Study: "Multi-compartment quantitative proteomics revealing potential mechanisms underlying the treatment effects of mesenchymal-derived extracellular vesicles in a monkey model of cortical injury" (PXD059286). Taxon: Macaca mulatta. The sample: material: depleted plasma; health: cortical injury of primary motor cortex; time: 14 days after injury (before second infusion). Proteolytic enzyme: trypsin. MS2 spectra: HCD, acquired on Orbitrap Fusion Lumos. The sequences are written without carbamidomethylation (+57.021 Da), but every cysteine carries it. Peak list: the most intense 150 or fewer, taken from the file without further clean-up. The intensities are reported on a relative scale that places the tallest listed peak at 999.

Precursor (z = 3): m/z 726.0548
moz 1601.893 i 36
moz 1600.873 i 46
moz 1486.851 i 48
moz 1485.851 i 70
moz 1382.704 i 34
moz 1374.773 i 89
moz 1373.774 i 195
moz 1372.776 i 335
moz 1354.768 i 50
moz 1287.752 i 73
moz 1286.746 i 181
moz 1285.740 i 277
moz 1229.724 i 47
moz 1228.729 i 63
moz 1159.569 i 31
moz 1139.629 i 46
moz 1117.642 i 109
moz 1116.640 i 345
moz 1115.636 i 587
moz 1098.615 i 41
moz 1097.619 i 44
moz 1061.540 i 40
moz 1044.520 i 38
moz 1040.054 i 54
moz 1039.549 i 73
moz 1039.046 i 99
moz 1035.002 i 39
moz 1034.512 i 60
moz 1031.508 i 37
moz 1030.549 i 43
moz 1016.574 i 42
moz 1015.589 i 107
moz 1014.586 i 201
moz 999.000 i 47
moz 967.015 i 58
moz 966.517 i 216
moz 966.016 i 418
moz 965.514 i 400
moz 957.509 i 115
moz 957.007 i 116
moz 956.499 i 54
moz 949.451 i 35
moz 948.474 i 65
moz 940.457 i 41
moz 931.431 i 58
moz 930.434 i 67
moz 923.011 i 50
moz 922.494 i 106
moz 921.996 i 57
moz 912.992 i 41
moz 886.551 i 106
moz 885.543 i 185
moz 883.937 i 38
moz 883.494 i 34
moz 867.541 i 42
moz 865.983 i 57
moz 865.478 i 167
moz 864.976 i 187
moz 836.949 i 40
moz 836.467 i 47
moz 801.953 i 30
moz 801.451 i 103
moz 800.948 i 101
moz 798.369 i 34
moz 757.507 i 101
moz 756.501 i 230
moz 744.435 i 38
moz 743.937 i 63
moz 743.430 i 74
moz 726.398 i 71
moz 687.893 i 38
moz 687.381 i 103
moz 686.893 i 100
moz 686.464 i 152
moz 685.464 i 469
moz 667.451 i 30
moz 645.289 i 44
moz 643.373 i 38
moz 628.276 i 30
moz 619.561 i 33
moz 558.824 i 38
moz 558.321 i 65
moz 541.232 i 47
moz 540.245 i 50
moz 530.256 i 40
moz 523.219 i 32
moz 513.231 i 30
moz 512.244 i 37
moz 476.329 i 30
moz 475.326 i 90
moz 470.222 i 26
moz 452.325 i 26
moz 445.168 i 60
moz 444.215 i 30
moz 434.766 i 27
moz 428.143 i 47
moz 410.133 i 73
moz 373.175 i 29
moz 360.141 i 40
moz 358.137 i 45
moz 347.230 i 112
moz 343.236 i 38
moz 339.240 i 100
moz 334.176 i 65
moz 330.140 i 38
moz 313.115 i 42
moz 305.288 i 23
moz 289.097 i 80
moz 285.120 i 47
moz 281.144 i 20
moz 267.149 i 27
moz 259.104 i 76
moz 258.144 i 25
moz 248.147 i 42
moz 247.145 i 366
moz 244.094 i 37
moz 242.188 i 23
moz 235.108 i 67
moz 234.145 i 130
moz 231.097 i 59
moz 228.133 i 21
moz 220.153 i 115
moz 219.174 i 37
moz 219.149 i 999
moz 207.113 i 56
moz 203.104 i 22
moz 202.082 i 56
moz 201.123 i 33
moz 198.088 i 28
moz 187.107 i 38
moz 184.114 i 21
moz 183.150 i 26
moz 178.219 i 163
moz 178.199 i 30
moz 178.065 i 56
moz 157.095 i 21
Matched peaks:
- 201.123: LS internal
- 202.082: SN internal
- 203.104: TE-CO internal
- 207.113: FS-CO internal
- 219.149: a2
- 220.153: a2 13C
- 231.097: TE internal
- 234.145: y2
- 235.108: FS internal
- 242.188: LK internal
- 244.094: GAD internal
- 247.145: b2
- 248.147: b2 13C
- 258.144: LSG internal
- 259.104: SNG internal
- 330.140: SNGA internal
- 334.176: b3
- 339.240: PLK internal
- 343.236: y6++
- 347.230: y3
- 358.137: NGAD internal
- 360.141: TEE internal
- 373.175: DLSG internal
- 434.766: y8-NH3++
- 452.325: PLKL internal
- 475.326: y4
- 476.329: y4 13C
- 558.321: y10++
- 558.824: y10++ 13C
- 643.373: y12++
- 667.451: y6-H2O
- 685.464: y6
- 686.464: y6 13C
- 686.893: y13++
- 743.430: y14++
- 743.937: y14++ 13C
- 744.435: y14++ 13C2
- 756.501: y7
- 757.507: y7 13C
- 800.948: y15++
- 801.451: y15++ 13C
- 801.953: y15++ 13C2
- 836.467: y16++
- 864.976: y17++
- 865.478: y17++ 13C
- 865.983: y17++ 13C2
- 867.541: y8-H2O
- 885.543: y8
- 886.551: y8 13C
- 912.992: y18-H2O++
- 921.996: y18++
- 922.494: y18++ 13C
- 930.434: b10-H2O
- 931.431: b10-H2O 13C
- 956.499: y19-H2O++
- 957.007: y19-NH3++
- 957.509: y19-NH3++ 13C
- 965.514: y19++
- 966.016: y19++ 13C
- 966.517: y19++ 13C2
- 967.015: y19++ 13C3
- 1014.586: y9
- 1015.589: y9 13C
- 1039.046: y20++
- 1039.549: y20++ 13C
- 1040.054: y20++ 13C2
- 1061.540: b11
- 1097.619: y10-H2O
- 1098.615: y10-H2O 13C
- 1115.636: y10
- 1116.640: y10 13C
- 1117.642: y10 13C2
- 1228.729: y11
- 1229.724: y11 13C
- 1285.740: y12
- 1286.746: y12 13C
- 1287.752: y12 13C2
- 1354.768: y13-H2O
- 1372.776: y13
- 1373.774: y13 13C
- 1374.773: y13 13C2
- 1485.851: y14
- 1486.851: y14 13C
- 1600.873: y15
ID: VFSNGADLSGITEEAPLKLSK (99%)
Molecular formula: C96H158N24O33
Calculated mass: 2175.1423 Da
Bonds covered: 18 of 20
Observed mass: 2175.143 Da
Residues the ladder does not order: P16-L17, S20-K21